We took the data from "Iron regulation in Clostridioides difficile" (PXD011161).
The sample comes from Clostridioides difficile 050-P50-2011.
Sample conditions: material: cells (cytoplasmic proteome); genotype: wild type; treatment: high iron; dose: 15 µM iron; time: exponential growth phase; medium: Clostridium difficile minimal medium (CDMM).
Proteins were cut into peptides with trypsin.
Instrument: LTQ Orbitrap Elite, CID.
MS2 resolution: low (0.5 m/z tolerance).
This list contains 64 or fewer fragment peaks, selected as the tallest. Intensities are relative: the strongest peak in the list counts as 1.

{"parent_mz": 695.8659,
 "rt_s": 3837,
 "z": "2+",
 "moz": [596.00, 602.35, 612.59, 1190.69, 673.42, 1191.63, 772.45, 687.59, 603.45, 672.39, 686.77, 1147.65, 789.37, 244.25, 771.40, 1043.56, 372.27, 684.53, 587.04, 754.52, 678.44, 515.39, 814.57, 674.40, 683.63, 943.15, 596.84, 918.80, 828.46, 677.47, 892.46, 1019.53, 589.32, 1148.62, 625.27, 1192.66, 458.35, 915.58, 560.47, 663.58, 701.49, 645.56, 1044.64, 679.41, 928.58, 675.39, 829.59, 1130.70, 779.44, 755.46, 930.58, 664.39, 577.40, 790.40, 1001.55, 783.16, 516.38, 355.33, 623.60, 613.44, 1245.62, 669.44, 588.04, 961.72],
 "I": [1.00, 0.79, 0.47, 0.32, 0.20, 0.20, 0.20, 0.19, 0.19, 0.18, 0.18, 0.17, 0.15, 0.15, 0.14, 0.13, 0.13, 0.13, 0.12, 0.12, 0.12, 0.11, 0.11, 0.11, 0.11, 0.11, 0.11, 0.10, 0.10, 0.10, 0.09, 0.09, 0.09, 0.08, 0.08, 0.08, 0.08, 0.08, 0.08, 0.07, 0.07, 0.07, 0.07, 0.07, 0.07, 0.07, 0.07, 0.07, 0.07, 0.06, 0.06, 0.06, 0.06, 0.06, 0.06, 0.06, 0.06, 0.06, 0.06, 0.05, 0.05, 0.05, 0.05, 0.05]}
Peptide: TVFDNLVSE(me)QPK
Conf.: 90%
Monoisotopic mass: 1389.7140 Da
Explained intensity: 63%
Bonds covered: 10 of 11
Observed mass: 1389.717 Da
Stretches of unproven order: P11-K12
Assignments: 244.25 y2 | 355.33 y3-NH3 | 372.27 y3 | 515.39 y4 | 577.40 b5 | 587.04 y10-H2O++ | 596.00 y10++ | 602.35 y5 | 603.45 y5 M+1 | 645.56 y11++ | 672.39 b6-H2O | 673.42 b6-NH3 | 674.40 b6-NH3 M+1 | 686.77 p-H2O++ | 701.49 y6 | 771.40 b7-H2O | 772.45 b7-NH3 | 789.37 b7 | 790.40 b7 M+1 | 814.57 y7 | 928.58 y8 | 1001.55 b9-H2O | 1019.53 b9 | 1043.56 y9 | 1044.64 y9 M+1 | 1130.70 b10-NH3 | 1147.65 b10 | 1148.62 b10 M+1 | 1190.69 y10 | 1191.63 y10 M+1